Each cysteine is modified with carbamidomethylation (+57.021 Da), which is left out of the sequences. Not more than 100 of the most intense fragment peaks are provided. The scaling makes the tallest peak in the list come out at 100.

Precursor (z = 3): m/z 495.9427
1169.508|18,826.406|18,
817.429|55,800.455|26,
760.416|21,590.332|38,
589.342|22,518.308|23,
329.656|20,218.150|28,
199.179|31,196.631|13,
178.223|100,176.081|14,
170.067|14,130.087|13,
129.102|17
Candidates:
* ILQNSLGGNAK[+114.0429]TR, probability 0.90
Formula: C61H108N22O21; Monoisotopic mass: 1484.8059 Da; Mass error: +0.2 ppm; Explained intensity: 32%; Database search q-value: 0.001; Protein: Centromere-associated protein E (CENPE, Q02224); Residues: 291-303; Taxon: Homo sapiens; Observed mass: 1484.806 Da; Order taken from the database: I1-L6, G8-N9, K11-R13
Identified fragments: 199.179 = a(2), 518.308 = y(3), 589.342 = y(4), 760.416 = y(6), 817.429 = y(7)

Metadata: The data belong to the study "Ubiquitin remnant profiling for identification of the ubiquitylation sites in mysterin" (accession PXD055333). Taxonomy: Homo sapiens. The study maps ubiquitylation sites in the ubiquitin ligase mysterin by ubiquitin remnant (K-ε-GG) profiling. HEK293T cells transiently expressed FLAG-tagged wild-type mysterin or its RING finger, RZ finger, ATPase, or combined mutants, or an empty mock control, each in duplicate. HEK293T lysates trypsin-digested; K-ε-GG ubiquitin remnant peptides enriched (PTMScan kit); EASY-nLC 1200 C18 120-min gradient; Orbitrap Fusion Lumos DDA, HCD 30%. Sample conditions: strain: HEK293T; material: cells; genotype: mysterin RING finger and ATPase mutant (H4014N/K2426A/K2775A) overexpression; extract: K-ε-GG ubiquitin remnant peptide enrichment. Digestion was done with trypsin. The fragmentation method was HCD, and the measurements were made on Orbitrap Fusion Lumos.